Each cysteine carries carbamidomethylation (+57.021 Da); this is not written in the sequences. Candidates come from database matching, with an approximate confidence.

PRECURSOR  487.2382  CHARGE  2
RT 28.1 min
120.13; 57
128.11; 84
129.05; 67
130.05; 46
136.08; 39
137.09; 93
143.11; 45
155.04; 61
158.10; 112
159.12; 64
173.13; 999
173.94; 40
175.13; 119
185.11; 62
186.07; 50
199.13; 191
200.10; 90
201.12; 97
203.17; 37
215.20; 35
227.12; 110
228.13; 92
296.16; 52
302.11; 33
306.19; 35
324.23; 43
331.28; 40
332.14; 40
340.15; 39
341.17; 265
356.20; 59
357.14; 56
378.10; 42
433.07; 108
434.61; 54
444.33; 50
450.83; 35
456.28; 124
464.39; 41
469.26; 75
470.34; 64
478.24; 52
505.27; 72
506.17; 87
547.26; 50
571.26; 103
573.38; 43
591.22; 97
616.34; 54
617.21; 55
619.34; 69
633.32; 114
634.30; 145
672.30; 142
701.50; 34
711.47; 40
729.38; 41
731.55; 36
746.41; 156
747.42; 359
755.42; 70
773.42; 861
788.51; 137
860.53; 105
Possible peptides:
#1 SITTDDWK(+8), 0.99
Mods: a heavy SILAC label on K8 | Molecular formula: C36[13C]6H64N8[15N]2O16 | Calculated mass: 972.4644 Da | Error: -2.6 ppm | Explained intensity: 45%
Labelled peaks: [(173.13, "a2"), (773.42, "y6"), (341.17, "y2"), (672.30, "y5"), (456.28, "y3"), (633.32, "b6"), (571.26, "y4"), (201.12, "b2"), (137.09, "y1-18"), (755.42, "y6-18"), (155.04, "y1"), (478.24, "precursor-18^2"), (324.23, "y2-17"), (302.11, "b3")]

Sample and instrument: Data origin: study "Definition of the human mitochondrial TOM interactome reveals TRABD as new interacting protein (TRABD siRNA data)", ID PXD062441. The biological source of the sample is Homo sapiens. Conditions of this sample: strain: HEK293 Flp-In T-REx; material: whole cell lysate; medium: SILAC DMEM high glucose with 10% dialyzed FBS; time: 72 h after siRNA transfection; silac mix: TRABD siRNA versus non-targeting siRNA. The digest was prepared with trypsin. Fragmentation: HCD; instrument: Orbitrap Ascend. Low-resolution MS/MS; allow 0.5 m/z on fragment masses.